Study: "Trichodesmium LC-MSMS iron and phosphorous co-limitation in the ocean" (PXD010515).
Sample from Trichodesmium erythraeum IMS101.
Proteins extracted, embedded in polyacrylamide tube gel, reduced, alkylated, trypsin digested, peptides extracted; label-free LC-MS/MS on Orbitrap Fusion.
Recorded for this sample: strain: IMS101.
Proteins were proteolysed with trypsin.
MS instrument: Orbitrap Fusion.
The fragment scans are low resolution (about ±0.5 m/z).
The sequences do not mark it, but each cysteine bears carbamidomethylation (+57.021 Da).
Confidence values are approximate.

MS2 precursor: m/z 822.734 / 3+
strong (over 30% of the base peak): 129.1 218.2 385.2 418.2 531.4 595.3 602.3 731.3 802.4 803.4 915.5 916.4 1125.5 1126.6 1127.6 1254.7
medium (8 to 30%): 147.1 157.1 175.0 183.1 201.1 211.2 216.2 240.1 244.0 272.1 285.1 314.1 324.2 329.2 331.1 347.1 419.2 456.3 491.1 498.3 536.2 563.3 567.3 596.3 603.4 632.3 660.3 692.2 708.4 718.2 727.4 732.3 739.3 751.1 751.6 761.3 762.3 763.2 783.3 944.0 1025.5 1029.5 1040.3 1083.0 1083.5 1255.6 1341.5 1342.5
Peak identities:
y1: 147.1
y2: 218.2
y3: 347.1
y4: 418.2
y5: 531.4
y6: 602.3
y7: 731.3
y8: 802.4
y9: 915.5
y12: 1254.7
y13 2+: 692.2
y18 2+: 944.0
y20 2+: 1083.0
b2: 175.0
b7 2+: 385.2
b12: 1341.5
y1-H2O: 129.1
y2-NH3: 201.1
y3-H2O: 329.2
b3-H2O: 285.1
y11 2+ or b5-H2O: 563.3
y4 iso1: 419.2
y8 iso1: 803.4
y12 iso1: 1255.6
Sequence: SSQDYTSDAEKEPIIAEAIAEAK
Reliability: very strong
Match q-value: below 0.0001
Neutral mass: 2465.180 Da